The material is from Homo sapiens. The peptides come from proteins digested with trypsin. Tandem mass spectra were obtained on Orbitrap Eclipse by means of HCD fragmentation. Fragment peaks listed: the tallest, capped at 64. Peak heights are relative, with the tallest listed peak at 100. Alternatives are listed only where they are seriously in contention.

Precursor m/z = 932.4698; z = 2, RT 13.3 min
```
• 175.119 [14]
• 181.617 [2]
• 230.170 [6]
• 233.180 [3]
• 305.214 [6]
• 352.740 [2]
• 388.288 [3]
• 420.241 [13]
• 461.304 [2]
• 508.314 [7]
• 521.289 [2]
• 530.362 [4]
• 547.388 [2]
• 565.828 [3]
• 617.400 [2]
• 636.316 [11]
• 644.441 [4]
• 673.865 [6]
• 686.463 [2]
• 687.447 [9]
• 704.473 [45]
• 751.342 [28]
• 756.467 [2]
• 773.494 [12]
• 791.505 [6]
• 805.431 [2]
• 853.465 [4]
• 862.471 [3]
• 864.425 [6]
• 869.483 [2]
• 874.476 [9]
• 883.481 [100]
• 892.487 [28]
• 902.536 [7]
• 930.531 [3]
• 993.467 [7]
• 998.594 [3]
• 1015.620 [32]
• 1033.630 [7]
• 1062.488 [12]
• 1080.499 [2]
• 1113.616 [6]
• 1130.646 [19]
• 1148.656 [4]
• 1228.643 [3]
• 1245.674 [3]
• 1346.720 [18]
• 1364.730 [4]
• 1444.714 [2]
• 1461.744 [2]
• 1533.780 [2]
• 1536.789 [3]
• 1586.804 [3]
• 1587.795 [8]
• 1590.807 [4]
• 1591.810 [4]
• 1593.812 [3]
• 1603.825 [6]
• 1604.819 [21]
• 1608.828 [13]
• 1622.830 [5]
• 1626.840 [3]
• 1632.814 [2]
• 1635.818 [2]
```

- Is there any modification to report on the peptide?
  Yes. Modification entry: a TMTpro tag on the N-terminus, phosphorylation on S7 and a TMTpro tag on K9.

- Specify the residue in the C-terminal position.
  Arginine [R].

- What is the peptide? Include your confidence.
  (tmtpro)-DTDDIES(ph)PK(tmtpro)R 99%

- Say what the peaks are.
  175.119 (y1) | 305.214 (intact tag) | 420.241 (b1) | 508.314 (y6-H3PO4²⁺) | 521.289 (b2) | 530.362 (internal-PK(tmtpro)) | 565.828 (y7-H3PO4²⁺) | 636.316 (b3) | 673.865 (y9-H3PO4²⁺) | 686.463 (y3-H2O) | 687.447 (y3-NH3) | 704.473 (y3) | 751.342 (b4) | 773.494 (y4-H3PO4) | 853.465 (y4-H2O) | 864.425 (b5) | 883.481 (precursor-H3PO4²⁺) | 902.536 (y5-H3PO4) | 993.467 (b6) | 1015.620 (y6-H3PO4) | 1062.488 (b7-H3PO4) | 1130.646 (y7-H3PO4) | 1245.674 (y8-H3PO4) | 1346.720 (y9-H3PO4)

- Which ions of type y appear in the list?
  y1 and y3.

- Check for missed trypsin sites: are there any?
  The missed-cleavage count is 1, with no cut after K9.